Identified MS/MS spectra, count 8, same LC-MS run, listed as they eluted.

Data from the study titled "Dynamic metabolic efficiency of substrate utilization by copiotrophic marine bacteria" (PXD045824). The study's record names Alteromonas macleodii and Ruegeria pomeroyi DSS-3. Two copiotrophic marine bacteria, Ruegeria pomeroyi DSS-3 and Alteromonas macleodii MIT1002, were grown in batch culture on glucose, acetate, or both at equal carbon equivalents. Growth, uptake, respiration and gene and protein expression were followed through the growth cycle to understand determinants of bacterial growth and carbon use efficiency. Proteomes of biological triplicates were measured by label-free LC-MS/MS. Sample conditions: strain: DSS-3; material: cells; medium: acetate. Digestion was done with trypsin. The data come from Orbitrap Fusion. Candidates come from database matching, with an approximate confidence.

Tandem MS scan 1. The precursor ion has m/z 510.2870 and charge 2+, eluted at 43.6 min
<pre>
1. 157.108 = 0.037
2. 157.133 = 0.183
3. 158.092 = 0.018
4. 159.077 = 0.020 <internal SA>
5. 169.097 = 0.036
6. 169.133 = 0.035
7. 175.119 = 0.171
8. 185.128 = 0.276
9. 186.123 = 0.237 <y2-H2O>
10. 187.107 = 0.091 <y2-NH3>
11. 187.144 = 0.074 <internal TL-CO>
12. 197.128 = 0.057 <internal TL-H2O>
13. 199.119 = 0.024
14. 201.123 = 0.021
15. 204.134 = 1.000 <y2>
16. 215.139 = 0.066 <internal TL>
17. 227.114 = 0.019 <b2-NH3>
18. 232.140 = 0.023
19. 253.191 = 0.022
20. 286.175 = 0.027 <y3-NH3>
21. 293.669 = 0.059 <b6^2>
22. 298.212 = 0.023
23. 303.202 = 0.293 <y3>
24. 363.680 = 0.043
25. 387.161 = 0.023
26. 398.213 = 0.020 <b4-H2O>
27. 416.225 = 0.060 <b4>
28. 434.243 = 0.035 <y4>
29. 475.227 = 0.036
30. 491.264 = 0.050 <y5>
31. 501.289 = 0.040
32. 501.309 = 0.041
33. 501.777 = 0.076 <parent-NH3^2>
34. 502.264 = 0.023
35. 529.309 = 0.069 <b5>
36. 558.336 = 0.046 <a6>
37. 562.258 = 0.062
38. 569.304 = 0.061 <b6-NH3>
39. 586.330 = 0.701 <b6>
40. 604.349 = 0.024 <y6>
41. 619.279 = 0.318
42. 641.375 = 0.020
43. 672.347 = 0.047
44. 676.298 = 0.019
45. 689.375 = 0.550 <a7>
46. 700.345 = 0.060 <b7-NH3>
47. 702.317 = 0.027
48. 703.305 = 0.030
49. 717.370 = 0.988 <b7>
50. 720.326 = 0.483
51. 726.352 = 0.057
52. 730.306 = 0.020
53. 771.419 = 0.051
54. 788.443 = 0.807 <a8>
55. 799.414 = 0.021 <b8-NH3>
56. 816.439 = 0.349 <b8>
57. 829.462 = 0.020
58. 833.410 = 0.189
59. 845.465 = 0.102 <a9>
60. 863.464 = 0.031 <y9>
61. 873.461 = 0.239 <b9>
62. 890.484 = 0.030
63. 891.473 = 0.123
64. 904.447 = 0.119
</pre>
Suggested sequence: RSATLGMVGK
Chance of being right: 0.99
Likely co-fragmented peptide: IAITGSANDR, charge 2, m/z 509.27; its peaks: y1 175.119, b2 185.128, b3 298.212, y4 475.227, y5 562.258, y6 619.279, y7 720.326, y8 833.410, y9 904.447

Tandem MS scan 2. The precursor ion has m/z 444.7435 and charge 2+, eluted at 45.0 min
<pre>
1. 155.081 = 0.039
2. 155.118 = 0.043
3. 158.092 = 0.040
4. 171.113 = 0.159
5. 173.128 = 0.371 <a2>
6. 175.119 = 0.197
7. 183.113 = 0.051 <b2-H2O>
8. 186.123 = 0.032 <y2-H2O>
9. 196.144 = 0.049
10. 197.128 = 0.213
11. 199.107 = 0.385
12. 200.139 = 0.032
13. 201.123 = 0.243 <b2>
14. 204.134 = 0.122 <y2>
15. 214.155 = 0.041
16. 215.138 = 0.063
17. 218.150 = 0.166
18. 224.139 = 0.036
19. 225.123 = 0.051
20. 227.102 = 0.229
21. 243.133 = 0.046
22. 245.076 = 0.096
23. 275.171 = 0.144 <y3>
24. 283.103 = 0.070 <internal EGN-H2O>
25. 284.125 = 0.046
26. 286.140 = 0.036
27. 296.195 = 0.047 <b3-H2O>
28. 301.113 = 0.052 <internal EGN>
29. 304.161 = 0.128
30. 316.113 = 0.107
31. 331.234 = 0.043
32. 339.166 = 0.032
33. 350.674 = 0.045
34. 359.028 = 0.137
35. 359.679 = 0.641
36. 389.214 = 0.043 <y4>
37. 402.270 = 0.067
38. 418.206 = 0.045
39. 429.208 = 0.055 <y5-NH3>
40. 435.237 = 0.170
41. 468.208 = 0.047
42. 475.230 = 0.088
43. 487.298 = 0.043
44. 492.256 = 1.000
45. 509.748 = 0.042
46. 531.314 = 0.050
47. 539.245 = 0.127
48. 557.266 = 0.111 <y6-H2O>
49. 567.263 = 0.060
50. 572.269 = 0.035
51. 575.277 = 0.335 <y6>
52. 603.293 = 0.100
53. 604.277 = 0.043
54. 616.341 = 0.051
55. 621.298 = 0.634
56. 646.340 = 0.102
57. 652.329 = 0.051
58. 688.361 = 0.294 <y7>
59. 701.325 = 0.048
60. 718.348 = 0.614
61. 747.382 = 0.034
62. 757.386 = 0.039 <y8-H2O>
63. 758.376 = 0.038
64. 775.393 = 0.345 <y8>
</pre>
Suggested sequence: LSLEGNAGK
Chance of being right: 0.99
Likely co-fragmented peptide: AVPEGPYR, charge 2, m/z 444.73; its peaks: b2 171.113, y1 175.119, y3 435.237, y4 492.256, y5 621.298, y6 718.348

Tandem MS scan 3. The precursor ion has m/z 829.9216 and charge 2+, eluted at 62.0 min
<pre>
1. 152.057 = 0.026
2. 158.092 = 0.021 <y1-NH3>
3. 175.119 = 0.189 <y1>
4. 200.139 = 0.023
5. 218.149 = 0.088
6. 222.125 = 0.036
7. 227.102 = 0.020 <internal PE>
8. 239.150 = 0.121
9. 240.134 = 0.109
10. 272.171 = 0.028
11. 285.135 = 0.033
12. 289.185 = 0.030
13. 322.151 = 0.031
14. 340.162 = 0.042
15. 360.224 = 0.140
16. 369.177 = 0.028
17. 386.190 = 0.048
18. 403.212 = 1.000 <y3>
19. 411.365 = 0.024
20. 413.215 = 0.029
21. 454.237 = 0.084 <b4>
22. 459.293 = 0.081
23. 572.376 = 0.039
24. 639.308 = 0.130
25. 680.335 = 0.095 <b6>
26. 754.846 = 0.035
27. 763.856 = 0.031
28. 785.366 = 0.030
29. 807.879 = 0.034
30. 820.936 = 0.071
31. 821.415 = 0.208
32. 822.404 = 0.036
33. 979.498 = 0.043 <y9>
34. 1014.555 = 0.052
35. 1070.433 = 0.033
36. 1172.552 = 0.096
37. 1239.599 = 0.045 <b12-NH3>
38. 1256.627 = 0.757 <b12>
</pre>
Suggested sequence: RAPEPEPVPAPDPMR
Chance of being right: 0.90
Likely co-fragmented peptide: QKEMQGQADAIVAAAK, charge 2, m/z 829.93; its peaks: y2 218.149, y3 289.185, y4 360.224, y5 459.293, y6 572.376, y11 1014.555

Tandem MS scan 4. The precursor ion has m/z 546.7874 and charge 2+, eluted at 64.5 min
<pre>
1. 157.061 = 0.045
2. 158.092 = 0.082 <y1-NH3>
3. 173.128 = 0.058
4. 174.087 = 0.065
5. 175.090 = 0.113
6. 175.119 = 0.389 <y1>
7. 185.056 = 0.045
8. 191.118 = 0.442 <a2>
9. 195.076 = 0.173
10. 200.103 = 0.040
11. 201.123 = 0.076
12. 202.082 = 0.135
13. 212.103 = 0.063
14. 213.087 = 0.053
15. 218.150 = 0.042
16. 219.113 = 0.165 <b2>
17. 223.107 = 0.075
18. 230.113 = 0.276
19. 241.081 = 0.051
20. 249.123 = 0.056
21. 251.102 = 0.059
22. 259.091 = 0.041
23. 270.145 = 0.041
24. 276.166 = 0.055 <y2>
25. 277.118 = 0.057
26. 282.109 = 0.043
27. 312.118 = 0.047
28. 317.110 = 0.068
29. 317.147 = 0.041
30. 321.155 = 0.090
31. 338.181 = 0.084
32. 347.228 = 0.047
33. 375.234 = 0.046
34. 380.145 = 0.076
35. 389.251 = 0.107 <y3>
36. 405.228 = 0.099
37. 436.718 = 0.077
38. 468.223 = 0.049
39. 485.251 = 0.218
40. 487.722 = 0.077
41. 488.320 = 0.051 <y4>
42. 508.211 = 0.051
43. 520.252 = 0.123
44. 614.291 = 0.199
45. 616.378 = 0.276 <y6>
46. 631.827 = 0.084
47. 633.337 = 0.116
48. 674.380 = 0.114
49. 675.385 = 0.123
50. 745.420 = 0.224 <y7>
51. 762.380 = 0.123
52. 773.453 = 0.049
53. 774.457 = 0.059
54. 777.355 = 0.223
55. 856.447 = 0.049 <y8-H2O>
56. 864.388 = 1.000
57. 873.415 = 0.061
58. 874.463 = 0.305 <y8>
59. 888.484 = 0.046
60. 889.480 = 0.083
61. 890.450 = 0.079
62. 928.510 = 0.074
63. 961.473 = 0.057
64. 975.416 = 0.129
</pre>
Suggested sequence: AFEEAGVITR
Chance of being right: 0.99
Likely co-fragmented peptide: TQSYEFYR, charge 2, m/z 547.25; its peaks: b2 230.113, b3 317.147, y2 338.181, y3 485.251, y4 614.291, y5 777.355, y6 864.388

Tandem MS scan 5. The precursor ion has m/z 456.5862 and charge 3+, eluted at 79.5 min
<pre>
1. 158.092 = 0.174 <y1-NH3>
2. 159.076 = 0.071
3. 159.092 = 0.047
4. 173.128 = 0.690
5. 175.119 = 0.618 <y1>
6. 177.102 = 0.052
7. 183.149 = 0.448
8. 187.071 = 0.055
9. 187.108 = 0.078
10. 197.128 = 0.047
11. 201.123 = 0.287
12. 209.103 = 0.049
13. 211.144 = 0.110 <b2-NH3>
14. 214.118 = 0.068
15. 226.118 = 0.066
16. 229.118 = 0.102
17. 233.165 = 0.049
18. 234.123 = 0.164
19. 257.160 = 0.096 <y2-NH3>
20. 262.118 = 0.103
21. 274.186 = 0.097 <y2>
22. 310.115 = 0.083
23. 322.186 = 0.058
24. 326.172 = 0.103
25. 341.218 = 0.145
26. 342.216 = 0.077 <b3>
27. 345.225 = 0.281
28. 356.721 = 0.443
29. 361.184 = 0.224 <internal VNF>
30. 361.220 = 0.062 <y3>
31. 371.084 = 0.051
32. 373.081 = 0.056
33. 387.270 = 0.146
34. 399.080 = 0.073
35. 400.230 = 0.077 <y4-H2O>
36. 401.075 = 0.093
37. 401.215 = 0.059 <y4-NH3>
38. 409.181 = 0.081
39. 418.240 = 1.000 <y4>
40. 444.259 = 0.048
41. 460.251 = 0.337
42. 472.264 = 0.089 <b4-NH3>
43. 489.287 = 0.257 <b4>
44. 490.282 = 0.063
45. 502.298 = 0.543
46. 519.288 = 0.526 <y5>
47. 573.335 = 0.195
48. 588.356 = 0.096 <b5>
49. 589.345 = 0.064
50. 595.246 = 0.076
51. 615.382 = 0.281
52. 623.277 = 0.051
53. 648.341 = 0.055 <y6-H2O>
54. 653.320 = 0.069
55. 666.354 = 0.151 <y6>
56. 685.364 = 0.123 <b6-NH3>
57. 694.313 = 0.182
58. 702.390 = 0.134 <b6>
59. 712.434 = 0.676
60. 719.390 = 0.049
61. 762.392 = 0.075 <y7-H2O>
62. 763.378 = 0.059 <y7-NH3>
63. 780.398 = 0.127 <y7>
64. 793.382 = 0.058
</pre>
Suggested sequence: KVNFVNFTGSVR
Chance of being right: 0.99
Likely co-fragmented peptide: VDGHVDAVLDAVR, charge 3, m/z 455.91; its peaks: y3 345.225, b4 409.181, y4 460.251, y5 573.335, b6 623.277, b7 694.313, b8 793.382

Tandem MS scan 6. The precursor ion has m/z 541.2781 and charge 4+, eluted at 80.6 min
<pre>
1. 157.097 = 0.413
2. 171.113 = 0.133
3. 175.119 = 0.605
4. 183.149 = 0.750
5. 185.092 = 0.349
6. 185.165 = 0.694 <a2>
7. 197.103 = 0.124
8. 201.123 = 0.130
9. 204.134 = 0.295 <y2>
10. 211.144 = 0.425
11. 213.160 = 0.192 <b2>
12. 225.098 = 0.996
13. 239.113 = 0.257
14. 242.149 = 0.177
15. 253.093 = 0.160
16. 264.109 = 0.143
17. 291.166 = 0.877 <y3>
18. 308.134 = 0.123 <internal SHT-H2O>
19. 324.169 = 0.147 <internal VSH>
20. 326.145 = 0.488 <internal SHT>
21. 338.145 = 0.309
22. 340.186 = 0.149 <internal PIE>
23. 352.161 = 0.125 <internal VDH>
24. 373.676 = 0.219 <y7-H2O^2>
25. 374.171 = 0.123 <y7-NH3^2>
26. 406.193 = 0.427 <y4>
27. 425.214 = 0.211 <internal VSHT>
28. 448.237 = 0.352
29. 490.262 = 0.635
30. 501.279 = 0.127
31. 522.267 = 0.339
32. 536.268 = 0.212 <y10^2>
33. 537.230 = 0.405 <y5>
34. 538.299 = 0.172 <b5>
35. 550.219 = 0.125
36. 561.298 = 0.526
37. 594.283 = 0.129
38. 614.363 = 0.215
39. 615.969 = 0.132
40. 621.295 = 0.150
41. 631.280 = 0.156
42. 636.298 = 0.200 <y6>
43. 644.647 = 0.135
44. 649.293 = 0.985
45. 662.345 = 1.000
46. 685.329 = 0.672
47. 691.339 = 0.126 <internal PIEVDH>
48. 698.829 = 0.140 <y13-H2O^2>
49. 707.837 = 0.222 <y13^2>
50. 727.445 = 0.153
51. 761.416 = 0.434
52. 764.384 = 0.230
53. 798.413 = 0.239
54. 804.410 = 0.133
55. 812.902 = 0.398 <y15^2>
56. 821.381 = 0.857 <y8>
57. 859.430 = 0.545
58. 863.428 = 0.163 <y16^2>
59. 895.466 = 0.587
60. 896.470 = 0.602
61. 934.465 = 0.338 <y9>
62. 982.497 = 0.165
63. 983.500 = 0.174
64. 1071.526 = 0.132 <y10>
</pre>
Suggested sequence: IVSHTPIEVDHLGQVMDSGK
Chance of being right: 0.99
Likely co-fragmented peptide: EAHPDVPIVTASLDR, charge 3, m/z 540.62; its peaks: y1 175.119, b3 338.145, y4 490.262, y5 561.298, b6 649.293, y6 662.345, y7 761.416, b8 859.430

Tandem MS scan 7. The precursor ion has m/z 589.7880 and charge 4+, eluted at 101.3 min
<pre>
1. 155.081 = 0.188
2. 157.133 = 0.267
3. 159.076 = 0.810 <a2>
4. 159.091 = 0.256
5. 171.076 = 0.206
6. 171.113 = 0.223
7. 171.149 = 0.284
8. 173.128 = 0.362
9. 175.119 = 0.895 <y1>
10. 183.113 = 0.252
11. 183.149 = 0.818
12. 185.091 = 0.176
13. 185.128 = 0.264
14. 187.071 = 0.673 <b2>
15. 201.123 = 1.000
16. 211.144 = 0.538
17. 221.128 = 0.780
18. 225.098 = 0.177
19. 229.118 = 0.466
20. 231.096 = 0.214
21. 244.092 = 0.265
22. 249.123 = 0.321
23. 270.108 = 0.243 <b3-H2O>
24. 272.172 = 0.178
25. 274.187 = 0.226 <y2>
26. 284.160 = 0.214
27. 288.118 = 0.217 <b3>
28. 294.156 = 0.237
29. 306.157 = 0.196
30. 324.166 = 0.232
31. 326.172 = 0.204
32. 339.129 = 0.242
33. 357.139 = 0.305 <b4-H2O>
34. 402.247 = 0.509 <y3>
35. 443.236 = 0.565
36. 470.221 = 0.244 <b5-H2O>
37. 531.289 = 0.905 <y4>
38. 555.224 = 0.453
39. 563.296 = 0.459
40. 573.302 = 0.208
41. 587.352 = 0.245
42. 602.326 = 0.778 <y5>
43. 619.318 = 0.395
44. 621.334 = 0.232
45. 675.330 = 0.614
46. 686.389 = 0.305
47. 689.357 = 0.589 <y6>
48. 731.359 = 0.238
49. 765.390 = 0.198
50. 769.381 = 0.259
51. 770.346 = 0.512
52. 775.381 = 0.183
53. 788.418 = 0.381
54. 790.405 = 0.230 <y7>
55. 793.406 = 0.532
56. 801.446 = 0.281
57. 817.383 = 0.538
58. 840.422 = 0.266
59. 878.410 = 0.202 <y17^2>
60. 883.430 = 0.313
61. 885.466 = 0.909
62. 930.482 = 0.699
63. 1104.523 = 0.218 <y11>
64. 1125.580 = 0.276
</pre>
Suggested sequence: DATSLLDQAISHGAGETSAEQVR
Chance of being right: 0.99
Likely co-fragmented peptide: SVHPYDALPLEELER, charge 3, m/z 589.97; its peaks: b3 324.166, y5 675.330, b7 770.346, y6 788.418, b8 883.430, y7 885.466

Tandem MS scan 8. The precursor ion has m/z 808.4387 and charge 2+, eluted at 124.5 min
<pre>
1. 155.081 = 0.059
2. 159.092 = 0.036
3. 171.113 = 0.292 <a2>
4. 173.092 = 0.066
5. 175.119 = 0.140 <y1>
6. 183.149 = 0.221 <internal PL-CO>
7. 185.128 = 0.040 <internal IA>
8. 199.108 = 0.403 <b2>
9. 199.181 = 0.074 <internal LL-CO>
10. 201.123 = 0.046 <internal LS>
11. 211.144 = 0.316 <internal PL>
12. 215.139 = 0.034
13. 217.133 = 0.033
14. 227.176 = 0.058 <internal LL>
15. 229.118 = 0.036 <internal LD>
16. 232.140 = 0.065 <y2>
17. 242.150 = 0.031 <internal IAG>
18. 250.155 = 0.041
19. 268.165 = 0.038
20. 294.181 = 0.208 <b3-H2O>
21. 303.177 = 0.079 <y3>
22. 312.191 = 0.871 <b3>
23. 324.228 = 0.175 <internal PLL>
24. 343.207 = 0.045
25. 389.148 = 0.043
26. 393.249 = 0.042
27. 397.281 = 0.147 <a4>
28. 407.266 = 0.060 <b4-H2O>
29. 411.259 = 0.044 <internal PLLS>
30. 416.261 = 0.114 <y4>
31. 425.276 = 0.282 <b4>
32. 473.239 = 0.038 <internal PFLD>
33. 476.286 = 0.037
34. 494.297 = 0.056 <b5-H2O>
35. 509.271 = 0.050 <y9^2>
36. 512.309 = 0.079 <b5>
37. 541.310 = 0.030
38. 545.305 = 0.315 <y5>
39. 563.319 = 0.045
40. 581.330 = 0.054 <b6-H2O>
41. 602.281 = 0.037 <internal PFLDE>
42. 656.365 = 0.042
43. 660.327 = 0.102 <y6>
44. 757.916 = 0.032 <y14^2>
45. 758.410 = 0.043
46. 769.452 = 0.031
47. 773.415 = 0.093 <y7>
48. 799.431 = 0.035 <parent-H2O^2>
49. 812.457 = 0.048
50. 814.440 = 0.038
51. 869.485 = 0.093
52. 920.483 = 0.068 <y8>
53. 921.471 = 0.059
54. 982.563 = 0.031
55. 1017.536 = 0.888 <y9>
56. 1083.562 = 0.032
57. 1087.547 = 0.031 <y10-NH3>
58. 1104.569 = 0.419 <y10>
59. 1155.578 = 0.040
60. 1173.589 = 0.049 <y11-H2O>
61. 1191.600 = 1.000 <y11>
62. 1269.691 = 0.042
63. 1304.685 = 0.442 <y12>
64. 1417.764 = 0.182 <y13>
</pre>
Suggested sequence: TPLLSSPFLDEIAGR
Chance of being right: 0.99